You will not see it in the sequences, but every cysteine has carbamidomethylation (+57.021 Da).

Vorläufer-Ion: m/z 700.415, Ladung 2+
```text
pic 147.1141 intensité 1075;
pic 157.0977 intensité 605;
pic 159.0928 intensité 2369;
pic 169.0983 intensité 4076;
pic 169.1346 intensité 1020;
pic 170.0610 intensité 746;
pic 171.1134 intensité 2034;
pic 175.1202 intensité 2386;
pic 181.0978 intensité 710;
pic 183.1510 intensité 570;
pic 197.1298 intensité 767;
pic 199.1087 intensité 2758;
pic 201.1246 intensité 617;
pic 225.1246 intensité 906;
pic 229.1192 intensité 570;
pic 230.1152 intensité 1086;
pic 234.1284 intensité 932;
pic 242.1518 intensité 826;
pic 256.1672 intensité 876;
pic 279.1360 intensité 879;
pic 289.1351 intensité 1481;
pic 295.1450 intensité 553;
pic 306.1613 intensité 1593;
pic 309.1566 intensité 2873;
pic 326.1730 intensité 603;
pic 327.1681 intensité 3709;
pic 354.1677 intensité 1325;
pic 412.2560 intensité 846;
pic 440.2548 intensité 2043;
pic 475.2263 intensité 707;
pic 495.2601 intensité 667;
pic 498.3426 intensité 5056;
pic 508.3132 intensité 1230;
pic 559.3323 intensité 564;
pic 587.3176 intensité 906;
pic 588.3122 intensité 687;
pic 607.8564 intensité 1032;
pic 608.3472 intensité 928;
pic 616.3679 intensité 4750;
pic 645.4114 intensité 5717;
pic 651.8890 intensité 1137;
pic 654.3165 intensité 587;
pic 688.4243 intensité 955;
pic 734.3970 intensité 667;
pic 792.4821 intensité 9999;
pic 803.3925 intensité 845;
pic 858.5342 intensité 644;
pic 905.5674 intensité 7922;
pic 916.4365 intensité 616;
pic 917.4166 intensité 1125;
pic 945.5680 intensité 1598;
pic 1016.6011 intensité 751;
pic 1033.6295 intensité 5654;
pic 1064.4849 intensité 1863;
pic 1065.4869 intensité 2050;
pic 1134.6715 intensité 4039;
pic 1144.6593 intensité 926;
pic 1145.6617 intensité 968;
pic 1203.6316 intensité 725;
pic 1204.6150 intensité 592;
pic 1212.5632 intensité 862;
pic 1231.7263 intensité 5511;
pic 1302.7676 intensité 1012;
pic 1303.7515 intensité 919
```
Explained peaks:
175.1202  y1+ +R
498.3426  y4+ +PLI
645.4114  y5+ +F
792.4821  y6+ +F
905.5674  y7+ +L
1033.6295  y8+ +Q
1134.6715  y9+ +T
1231.7263  y10+ +P
616.3679  y10++
1302.7676  y11+ +A
651.8890  y11++
169.0983  b2+ +PA
495.2601  b5+ +PTQ
608.3472  b6+ +L
1016.6011  y8-NH3+
559.3323  y9-NH3++
607.8564  y10-NH3++
171.1134  internal PT-CO
181.0978  internal PT-H2O
199.1087  internal PT
230.1152  internal TQ
242.1518  internal QL
295.1450  internal FF
309.1566  internal PTQ-H2O
327.1681  internal PTQ
440.2548  internal PTQL
734.3970  internal PTQLFF
Peptide: PAPTQLFFPLIR
Confidence: 99%
Runners-up: none found
PTMs: none
Chemical formula: C69H106N16O15
Theoretical neutral mass: 1398.8024 Da
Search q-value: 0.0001
Organism: Homo sapiens
Neutral mass: 1398.815 Da
Order not shown by the fragments: P9-I11

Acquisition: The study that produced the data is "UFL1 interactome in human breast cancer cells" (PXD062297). organism=Homo sapiens. Experimental condition: strain: MDA-MB-231; material: cells; genotype: stable expression of Flag-UFL1; treatment: MG132; anti-Flag pull-down of Flag-UFL1; time: 6 h MG132; extract: anti-Flag immunoprecipitate, in-gel tryptic digest. Enzyme: trypsin. MS2 spectra: HCD, acquired on Q Exactive.